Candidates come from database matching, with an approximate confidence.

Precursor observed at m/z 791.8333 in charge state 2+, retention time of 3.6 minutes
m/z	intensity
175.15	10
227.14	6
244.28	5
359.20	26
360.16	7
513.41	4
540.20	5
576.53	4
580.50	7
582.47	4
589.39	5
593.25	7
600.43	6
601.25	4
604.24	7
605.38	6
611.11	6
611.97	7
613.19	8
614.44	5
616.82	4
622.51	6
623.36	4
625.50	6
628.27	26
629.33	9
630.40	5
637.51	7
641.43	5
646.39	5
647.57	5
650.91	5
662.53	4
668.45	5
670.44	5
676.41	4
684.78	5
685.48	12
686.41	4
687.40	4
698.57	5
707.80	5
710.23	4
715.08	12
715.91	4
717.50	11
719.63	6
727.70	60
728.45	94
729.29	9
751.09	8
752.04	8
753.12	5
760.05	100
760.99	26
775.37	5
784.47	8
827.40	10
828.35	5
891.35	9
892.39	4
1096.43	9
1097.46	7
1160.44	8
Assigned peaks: 175.15 (y1), 227.14 (b2-NH3), 244.28 (b2), 359.20 (b3), 360.16 (b3 iso1), 513.41 (b5), 600.43 (a6), 611.11 (b6-NH3), 628.27 (b6), 629.33 (b6 iso1), 668.45 (y5), 670.44 (y12++), 715.08 (b7), 715.91 (b7 iso1)
Peptide call: SRDPGDSAEM[+15.9949]M[+15.9949]QAR (prob. 0.90)
PTMs: oxidation on M10 and oxidation on M11 | Calculated monoisotopic mass: 1581.6512 Da | Mass error: +0.6 ppm | Explained intensity: 19% | Cleavages seen: 7 of 13 | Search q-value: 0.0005 | Source protein: 23S rRNA (guanine(745)-N(1))-methyltransferase (rlmA, P36999) | Order not fixed by the main ion series: S1-R2, P4-G5, A8-E9, M10-A13

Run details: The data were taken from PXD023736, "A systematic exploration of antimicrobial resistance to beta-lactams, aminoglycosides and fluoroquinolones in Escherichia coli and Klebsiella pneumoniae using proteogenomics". Sample origin: Escherichia coli. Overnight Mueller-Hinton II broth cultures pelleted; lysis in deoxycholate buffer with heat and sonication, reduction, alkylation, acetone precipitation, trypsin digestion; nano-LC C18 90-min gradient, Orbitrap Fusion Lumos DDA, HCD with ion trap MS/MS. Experimental condition: material: cell pellet; medium: Mueller-Hinton II broth; time: overnight culture. The digesting enzyme was trypsin. The spectra come from Orbitrap Fusion Lumos, and fragmentation was by HCD. Low-resolution MS/MS; allow 0.5 m/z on fragment masses.